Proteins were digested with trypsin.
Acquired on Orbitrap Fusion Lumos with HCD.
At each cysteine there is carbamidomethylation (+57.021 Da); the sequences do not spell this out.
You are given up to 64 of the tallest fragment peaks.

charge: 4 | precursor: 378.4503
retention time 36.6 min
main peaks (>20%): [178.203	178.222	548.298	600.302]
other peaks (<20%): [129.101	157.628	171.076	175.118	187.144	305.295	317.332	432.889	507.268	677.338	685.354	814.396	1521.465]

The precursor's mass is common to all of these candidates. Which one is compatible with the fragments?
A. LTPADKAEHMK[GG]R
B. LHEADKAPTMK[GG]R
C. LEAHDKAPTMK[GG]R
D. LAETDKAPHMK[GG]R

LTPADKAEHMK[GG]R, listed as A. Matching b and y ions: 7 for A, 2 for B, 2 for C and 3 for D.

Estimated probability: 99%
Marked peaks: 175.118 (y1), 187.144 (a2), 432.889 (y10 3+), 507.268 (y7 2+), 548.298 (y3), 600.302 (y9 2+), 685.354 (y4), 814.396 (y5)